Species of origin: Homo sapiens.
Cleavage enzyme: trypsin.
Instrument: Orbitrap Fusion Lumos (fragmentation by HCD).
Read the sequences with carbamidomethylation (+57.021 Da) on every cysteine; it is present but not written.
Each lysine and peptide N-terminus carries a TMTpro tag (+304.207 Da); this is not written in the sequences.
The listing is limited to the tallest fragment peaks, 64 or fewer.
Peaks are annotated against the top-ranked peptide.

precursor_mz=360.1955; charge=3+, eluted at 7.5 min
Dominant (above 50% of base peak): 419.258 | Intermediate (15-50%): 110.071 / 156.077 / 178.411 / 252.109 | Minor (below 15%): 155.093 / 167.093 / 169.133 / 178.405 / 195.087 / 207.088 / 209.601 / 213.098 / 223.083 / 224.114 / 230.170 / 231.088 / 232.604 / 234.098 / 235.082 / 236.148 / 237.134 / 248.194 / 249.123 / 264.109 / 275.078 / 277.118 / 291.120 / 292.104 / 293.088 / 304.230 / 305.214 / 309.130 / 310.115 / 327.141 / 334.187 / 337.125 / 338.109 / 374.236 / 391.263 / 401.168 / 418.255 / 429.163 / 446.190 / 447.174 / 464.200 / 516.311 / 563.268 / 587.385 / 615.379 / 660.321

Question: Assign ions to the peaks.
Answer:
156.077 → y1
213.098 → y2
327.141 → y3
464.200 → y4
232.604 → y4(2+)
563.268 → y5
660.321 → y6
419.258 → b1
516.311 → b2
615.379 → b3
195.087 → y2-18
309.130 → y3-18
310.115 → y3-17
446.190 → y4-18
447.174 → y4-17
391.263 → a1
587.385 → a3
224.114 → internal HN-28
237.134 → internal VH
252.109 → internal HN
334.187 → internal PVH
110.071 → imm H
305.214 → intact tag

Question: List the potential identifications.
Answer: NPVHNGH (prob. 0.99)